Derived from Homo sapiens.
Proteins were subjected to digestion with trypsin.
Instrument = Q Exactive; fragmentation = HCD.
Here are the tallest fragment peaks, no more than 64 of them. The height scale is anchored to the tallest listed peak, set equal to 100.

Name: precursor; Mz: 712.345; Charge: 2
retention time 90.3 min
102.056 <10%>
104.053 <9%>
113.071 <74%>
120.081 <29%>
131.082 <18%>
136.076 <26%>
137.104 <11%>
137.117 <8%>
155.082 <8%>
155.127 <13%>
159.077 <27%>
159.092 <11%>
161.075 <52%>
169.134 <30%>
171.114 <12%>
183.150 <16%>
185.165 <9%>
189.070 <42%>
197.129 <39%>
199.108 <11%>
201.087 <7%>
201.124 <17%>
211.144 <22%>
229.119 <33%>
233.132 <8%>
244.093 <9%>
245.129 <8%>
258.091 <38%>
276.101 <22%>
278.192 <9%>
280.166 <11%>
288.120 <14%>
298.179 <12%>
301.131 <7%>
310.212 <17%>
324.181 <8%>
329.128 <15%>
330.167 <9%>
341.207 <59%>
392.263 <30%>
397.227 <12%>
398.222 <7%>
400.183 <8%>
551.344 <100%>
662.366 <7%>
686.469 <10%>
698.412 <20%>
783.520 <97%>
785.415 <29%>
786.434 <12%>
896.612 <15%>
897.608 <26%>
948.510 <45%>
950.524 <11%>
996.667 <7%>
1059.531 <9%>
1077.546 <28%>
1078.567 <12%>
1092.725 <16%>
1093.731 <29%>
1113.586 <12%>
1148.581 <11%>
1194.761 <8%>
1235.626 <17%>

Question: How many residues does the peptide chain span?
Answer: Number of residues: 12.

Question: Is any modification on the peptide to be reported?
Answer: Yes, it is modified: a heavy SILAC label on K12.

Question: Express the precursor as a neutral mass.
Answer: That works out to 1422.675 Da: (m/z − 1.00728) × 2.

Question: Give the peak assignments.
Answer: 155.127 -> y1 | 341.207 -> y2 | 551.344 -> y4 | 698.412 -> y5 | 948.510 -> y7 | 1077.546 -> y8 | 1148.581 -> y9 | 1235.626 -> y10 | 189.070 -> b2 | 276.101 -> b3 | 137.117 -> y1-18 | 324.181 -> y2-17 | 258.091 -> b3-18 | 329.128 -> b4-18 | 161.075 -> a2 | 131.082 -> SA-28 internal | 159.077 -> SA internal | 183.150 -> PI-28 internal | 201.087 -> AE internal | 211.144 -> PI internal | 245.129 -> FP internal | 288.120 -> SAE internal | 397.227 -> PIW internal | 102.056 -> E immonium | 104.053 -> M immonium | 120.081 -> F immonium | 136.076 -> Y immonium | 159.092 -> W immonium

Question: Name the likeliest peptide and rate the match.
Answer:
- GMSAEYSFPIWK(+8) [99%]

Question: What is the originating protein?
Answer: Sorting and assembly machinery component 50 homolog (SAMM50, Q9Y512), residues 210 to 221.

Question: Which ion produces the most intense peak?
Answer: The ion y4 gives the peak at m/z 551.344; it corresponds to the last 4 residues (PIWK), charge 1+.

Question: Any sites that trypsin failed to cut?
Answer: None were missed.

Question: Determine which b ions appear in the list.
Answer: b2 and b3.